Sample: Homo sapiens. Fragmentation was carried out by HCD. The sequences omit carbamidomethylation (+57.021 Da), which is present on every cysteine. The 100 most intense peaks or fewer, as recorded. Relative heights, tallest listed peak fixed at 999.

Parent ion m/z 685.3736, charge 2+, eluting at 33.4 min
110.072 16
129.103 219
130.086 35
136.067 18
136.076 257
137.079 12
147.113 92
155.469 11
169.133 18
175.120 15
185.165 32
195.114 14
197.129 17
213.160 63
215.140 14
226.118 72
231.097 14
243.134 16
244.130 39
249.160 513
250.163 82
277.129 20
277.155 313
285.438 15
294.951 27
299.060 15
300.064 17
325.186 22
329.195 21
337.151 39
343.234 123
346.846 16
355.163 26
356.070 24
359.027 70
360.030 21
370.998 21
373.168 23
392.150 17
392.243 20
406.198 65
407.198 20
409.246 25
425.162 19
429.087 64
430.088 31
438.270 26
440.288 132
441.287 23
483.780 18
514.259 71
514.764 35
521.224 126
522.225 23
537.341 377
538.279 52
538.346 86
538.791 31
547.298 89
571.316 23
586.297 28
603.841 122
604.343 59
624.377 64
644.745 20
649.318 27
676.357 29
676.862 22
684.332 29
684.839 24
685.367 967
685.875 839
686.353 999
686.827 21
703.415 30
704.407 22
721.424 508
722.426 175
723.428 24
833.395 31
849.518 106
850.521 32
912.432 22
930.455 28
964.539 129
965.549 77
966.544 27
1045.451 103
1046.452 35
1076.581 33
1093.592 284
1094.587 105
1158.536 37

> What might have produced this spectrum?
1. YLEDKPSPPPVK - firm, 99%

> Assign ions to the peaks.
y1+	147.113
y3+	343.234
y4+	440.288
y5+	537.341
y6+	624.377
y7+	721.424
y8+	849.518
y9+	964.539
y10+	1093.592
y10++	547.298
y11++	603.841
b2+	277.155
b3+	406.198
b4+	521.224
b5+	649.318
b7+	833.395
b8+	930.455
b9++	514.259
y1-H2O+	129.103
y1-NH3+	130.086
y7-H2O+	703.415
y7-NH3+	704.407
y10-NH3++	538.791
a2+	249.160
precursor++	685.367
PV-CO internal	169.133
PP internal	195.114
PV internal	197.129
LE-CO internal	215.140
LE internal	243.134
DK internal	244.130
imm Y	136.076
imm Y iso1	137.079
a2+ iso1	250.163
b3+ iso1	407.198
y4+ iso1	441.287
b9++ iso1	514.764
b4+ iso1	522.225
y5+ iso1	538.346
y11++ iso1	604.343
precursor++ iso1	685.875
y7+ iso1	722.426
y7+ iso2	723.428
y8+ iso1	850.521
y9+ iso1	965.549
y9+ iso2	966.544
y10+ iso1	1094.587